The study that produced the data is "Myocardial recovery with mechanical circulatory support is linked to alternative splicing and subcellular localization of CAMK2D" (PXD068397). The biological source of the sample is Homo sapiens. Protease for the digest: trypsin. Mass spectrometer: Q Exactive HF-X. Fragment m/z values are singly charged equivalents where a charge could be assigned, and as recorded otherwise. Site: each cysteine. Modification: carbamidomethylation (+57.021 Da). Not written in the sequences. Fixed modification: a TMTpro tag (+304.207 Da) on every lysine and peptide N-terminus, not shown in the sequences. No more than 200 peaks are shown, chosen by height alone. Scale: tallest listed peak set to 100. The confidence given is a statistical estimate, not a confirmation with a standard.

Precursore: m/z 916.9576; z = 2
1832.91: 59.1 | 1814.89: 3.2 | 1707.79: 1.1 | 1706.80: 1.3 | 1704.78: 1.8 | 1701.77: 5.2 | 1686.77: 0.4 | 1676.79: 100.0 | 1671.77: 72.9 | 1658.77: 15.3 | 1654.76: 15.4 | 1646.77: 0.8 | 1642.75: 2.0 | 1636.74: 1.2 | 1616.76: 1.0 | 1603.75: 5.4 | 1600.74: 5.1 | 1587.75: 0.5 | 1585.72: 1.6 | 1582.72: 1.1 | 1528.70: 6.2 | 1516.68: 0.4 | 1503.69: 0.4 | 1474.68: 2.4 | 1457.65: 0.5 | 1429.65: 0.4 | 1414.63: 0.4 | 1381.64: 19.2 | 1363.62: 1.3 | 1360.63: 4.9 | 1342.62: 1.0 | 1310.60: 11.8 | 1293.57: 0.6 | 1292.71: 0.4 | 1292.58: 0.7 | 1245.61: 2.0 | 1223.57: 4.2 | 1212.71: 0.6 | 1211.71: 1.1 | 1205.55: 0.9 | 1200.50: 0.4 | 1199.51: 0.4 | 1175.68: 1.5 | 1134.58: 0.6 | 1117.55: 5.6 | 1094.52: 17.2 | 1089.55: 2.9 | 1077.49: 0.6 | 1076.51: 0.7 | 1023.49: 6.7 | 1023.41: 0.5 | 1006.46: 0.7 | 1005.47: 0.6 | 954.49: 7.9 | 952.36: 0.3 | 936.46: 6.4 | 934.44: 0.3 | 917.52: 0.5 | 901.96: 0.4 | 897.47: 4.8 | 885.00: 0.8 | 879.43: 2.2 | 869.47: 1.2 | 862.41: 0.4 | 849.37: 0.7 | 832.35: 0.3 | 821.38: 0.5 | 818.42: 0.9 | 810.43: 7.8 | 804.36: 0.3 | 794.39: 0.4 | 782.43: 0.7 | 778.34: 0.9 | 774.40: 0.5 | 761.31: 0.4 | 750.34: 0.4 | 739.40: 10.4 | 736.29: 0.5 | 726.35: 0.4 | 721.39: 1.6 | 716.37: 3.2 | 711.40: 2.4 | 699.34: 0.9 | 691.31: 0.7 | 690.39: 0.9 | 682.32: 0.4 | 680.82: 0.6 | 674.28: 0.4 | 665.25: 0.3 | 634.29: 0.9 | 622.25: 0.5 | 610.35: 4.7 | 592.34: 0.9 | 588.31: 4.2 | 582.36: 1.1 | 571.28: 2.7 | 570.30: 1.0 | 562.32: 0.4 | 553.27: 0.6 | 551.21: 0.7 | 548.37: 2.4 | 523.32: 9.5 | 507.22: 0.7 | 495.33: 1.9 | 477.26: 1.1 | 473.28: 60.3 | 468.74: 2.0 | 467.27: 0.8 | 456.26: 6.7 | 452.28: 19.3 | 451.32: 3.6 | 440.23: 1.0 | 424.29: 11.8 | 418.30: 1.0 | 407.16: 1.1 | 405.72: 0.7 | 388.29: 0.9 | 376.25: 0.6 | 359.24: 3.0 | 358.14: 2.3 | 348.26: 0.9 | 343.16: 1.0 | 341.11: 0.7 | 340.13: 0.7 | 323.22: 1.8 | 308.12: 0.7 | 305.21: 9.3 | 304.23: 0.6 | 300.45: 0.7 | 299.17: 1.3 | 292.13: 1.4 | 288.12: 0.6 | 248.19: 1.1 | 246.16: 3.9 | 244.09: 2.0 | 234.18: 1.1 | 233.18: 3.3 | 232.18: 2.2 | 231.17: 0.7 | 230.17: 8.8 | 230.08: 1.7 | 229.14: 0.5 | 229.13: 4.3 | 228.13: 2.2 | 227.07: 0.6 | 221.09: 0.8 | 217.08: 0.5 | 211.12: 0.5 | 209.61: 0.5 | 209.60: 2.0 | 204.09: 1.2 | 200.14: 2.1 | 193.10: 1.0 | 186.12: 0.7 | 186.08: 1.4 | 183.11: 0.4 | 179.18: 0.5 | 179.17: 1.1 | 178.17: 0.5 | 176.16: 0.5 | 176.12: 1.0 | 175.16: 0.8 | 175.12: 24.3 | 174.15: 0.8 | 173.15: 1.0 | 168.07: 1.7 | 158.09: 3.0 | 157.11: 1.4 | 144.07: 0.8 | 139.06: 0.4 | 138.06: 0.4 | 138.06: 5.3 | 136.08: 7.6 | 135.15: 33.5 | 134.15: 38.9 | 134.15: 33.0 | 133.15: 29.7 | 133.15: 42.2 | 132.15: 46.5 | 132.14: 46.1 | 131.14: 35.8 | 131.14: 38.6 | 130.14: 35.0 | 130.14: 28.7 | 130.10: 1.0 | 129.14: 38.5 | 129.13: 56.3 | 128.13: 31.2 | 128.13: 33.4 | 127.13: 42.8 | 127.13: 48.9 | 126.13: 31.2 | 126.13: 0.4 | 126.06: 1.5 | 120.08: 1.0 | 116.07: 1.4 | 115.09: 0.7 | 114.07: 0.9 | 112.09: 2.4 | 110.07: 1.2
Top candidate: FASEASGYQDNIAR [0.99]
Mods: only the fixed ones | Elemental formula: C73[13C]7H122N20[15N]2O27 | Monoisotopic mass: 1831.9025 Da | Precursor mass error: -1.0 ppm | Cleavages seen: 13 of 13 | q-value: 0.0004 | Observed mass: 1831.901 Da | Residues whose order the peaks leave open: none
Peaks accounted for:
175.12,y(1)
246.16,y(2)
359.24,y(3)
473.28,y(4)
588.31,y(5)
716.37,y(6)
879.43,y(7)
936.46,y(8)
1023.49,y(9)
1094.52,y(10)
1223.57,y(11)
1310.60,y(12)
1381.64,y(13)
452.28,b(1)
523.32,b(2)
610.35,b(3)
739.40,b(4)
810.43,b(5)
897.47,b(6)
954.49,b(7)
1117.55,b(8)
1245.61,b(9)
1360.63,b(10)
1474.68,b(11)
1587.75,b(12)
157.11,y(1)-H2O
158.09,y(1)-NH3
229.13,y(2)-NH3
456.26,y(4)-NH3
570.30,y(5)-H2O
571.28,y(5)-NH3
699.34,y(6)-NH3
862.41,y(7)-NH3
1005.47,y(9)-H2O
1006.46,y(9)-NH3
1076.51,y(10)-H2O
1077.49,y(10)-NH3
1205.55,y(11)-H2O
1292.58,y(12)-H2O
1363.62,y(13)-H2O
682.32,y(13)-H2O++
592.34,b(3)-H2O
721.39,b(4)-H2O
1342.62,b(10)-H2O
1457.65,b(11)-NH3
424.29,a(1)
495.33,a(2)
582.36,a(3)
711.40,a(4)
782.43,a(5)
869.47,a(6)
1089.55,a(8)
1832.91,parent
193.10,internal-GY-CO
200.14,internal-NI-CO
217.08,internal-SE
221.09,internal-GY
228.13,internal-NI
230.08,internal-DN
244.09,internal-QD
288.12,internal-ASE
292.13,internal-YQ
299.17,internal-NIA
308.12,internal-SGY
343.16,internal-DNI
358.14,internal-QDN
407.16,internal-YQD
112.09,imm R-NH3
120.08,imm F
136.08,imm Y
305.21,cleaved tag
126.13,reporter ion
126.13,reporter ion
127.13,reporter ion
127.13,reporter ion
128.13,reporter ion
128.13,reporter ion
129.13,reporter ion
129.14,reporter ion
130.14,reporter ion
130.14,reporter ion
131.14,reporter ion
131.14,reporter ion
132.14,reporter ion
132.15,reporter ion
133.15,reporter ion
133.15,reporter ion
134.15,reporter ion
134.15,reporter ion
135.15,reporter ion
176.12,y(1) iso1
229.14,internal-NI iso1